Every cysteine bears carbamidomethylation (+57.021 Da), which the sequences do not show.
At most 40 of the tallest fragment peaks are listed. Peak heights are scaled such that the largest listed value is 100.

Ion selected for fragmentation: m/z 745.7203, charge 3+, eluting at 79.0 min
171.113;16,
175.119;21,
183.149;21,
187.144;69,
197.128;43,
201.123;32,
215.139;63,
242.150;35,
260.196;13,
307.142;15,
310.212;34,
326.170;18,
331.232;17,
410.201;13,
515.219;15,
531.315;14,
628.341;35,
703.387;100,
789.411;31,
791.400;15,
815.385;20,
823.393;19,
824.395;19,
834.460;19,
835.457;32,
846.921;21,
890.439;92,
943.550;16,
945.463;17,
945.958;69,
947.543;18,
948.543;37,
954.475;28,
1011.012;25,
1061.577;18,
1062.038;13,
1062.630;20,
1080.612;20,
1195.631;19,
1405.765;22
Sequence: ITIQSDGDPIDHDLALAEAIK, probability 0.99
PTMs: none | Formula: C97H159N25O35 | Monoisotopic mass: 2234.1430 Da | Mass error: -1.8 ppm | Intensity explained: 66% | Cleavages seen: 12 of 20 | Order not shown by the fragments: I1-T2, G7-D8, P9-I10, D13-L16, A17-E18, I20-K21
Ions assigned: 187.14 [a2], 197.13 [b2-H2O], 215.14 [b2], 242.15 [int(IQ)], 260.20 [y2], 310.21 [b3-H2O], 326.17 [int(DPI)], 331.23 [y3], 531.32 [y5], 703.39 [y13²⁺], 789.41 [y15²⁺], 846.92 [y16²⁺], 890.44 [y17²⁺], 943.55 [y9], 945.46 [y18-H2O²⁺], 945.96 [y18-NH3²⁺], 954.48 [y18²⁺], 1011.01 [y19²⁺], 1080.61 [y10], 1195.63 [y11], 1405.77 [y13]

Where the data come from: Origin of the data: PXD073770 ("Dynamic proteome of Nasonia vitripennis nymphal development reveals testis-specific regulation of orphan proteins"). The biological material was derived from Nasonia vitripennis. Digestion enzyme: trypsin. These spectra were measured on Q Exactive HF.